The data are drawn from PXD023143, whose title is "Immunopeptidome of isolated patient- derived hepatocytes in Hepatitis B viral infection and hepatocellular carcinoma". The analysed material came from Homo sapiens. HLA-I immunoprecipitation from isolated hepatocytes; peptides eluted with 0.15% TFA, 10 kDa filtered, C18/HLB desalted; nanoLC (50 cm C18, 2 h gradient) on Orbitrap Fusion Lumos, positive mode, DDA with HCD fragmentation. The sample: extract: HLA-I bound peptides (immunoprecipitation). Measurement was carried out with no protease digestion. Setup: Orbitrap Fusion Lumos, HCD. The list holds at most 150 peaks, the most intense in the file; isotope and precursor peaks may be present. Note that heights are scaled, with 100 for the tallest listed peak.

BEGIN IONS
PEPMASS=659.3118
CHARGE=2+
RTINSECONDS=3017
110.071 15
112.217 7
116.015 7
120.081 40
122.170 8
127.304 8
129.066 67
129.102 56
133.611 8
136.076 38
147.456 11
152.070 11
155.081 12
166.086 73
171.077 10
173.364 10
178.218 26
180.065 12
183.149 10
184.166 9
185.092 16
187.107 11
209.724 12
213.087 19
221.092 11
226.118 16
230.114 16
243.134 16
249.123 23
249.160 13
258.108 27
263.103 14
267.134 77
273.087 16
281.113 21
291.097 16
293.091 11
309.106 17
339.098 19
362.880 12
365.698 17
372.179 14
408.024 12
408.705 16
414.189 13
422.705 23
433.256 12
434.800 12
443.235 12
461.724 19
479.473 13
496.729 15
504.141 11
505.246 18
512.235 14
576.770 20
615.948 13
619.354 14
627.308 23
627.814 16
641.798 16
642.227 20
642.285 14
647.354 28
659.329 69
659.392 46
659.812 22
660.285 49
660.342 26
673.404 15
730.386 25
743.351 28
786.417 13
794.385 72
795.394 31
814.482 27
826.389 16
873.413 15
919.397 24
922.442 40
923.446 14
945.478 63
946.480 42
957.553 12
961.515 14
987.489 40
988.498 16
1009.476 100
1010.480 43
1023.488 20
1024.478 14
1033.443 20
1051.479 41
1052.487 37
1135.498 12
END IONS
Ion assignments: y1 at 166.086, y2 at 267.134, b3 at 433.256, b5 at 647.354, b6 at 794.385, b7 at 922.442, b7²⁺ at 461.724, b8 at 1051.479, b9²⁺ at 576.770, y2-H2O at 249.123, y8-H2O²⁺ at 512.235, b6-CH4SO at 730.386, b8-CH4SO at 987.489, b9-NH3 at 1135.498, a2 at 249.160, a5 at 619.354, a8 at 1023.488, p-CH4SO²⁺ at 627.308, immonium F at 120.081, immonium Y at 136.076, p-CH4SO²⁺ isotope at 627.814, b6 isotope at 795.394, b7 isotope at 923.446, b8-CH4SO isotope at 988.498, b8 isotope at 1052.487
Putative peptide: LYRDVM[Oxidation]QETF
P(correct): 99%
Calculated mass: 1316.6071 Da
Error: +1.5 ppm
Share of listed intensity explained: 34%
Cleavages seen: 6 of 9
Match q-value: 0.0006
Measured neutral mass: 1316.609 Da